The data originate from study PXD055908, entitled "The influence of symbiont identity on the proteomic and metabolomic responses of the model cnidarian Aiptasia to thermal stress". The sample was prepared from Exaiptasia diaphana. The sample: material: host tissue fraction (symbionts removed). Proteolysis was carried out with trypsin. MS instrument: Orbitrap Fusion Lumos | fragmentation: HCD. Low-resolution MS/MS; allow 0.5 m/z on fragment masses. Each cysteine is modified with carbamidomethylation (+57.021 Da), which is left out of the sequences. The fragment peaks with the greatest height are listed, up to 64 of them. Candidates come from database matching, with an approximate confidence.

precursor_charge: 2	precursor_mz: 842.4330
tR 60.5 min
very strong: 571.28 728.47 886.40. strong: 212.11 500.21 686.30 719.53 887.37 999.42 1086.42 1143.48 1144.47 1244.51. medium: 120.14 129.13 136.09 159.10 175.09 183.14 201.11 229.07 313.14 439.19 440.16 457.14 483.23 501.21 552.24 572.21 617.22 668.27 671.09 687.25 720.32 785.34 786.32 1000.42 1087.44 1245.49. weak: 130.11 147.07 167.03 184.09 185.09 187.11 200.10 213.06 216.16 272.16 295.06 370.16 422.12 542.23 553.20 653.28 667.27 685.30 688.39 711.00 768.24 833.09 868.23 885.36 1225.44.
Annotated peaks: 175.09 y1 +R | 500.21 y4 +PLD | 571.28 y5 +A | 686.30 y6 +D | 785.34 y7 +V | 886.40 y8 +T | 999.42 y9 +I | 1086.42 y10 +S | 1143.48 y11 +G | 1244.51 y12 +T | 728.47 y14²⁺ +PN | 229.07 b2 +ID | 440.16 b4 +PN | 685.30 b7 +TGS | 483.23 y4-NH3 | 422.12 b4-H2O | 667.27 b7-H2O | 201.11 a2 | 668.27 b7-NH3 or y6-H2O | 501.21 y4 13C | 572.21 y5 13C | 687.25 y6 13C | 786.32 y7 13C | 887.37 y8 13C | 1000.42 y9 13C | 1087.44 y10 13C | 1144.47 y11 13C | 1245.49 y12 13C
Candidate: IDPNTGSITVDAPLDR 99%
Molecular formula: C71H118N20O27
Explained intensity: 64%
Source protein: Uncharacterized protein (A0A913X7I8)